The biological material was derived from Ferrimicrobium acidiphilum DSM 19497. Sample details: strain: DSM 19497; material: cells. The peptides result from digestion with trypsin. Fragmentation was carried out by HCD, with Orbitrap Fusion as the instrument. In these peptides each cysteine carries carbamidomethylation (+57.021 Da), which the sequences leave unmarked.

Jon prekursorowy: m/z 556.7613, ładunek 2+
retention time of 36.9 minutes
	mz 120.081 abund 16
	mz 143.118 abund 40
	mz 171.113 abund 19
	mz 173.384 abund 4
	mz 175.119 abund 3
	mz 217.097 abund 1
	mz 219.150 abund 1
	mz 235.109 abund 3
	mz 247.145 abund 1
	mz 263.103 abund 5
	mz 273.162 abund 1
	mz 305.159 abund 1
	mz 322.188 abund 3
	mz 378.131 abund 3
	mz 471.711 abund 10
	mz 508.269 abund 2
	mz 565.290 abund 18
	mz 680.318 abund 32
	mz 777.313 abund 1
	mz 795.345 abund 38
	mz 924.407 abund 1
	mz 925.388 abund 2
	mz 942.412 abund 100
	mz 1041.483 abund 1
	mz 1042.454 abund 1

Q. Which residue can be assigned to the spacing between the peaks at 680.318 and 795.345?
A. With a residue mass of 115.027, aspartate (D) matches the gap of 115.027.

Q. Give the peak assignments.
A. 175.119 [y1 +R]; 322.188 [y2 +F]; 508.269 [y3 +W]; 565.290 [y4 +G]; 680.318 [y5 +D]; 795.345 [y6 +D]; 942.412 [y7 +F]; 471.711 [y7++]; 1041.483 [y8 +V]; 171.113 [b2 +AV]; 305.159 [y2-NH3]; 924.407 [y7-H2O]; 925.388 [y7-NH3]; 143.118 [a2]; 219.150 [int VF-CO]; 235.109 [int FD-CO]; 247.145 [int VF]; 263.103 [int FD]; 378.131 [int FDD]; 120.081 [immonium F]

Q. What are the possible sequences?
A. AVFDDGWFR, probability 99%

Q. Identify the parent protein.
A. Long-chain-fatty-acid--CoA ligase (lcfB1, A0A0D8FUR8), residues 422 to 430.

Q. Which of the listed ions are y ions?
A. y1, y2, y3, y4, y5, y6, y7 and y8.

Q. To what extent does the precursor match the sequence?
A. We calculate m/z 556.7616, so the error is -0.6 ppm.

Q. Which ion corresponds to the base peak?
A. The ion y7 gives the peak at m/z 942.412; it corresponds to the last 7 residues (FDDGWFR), charge 1+.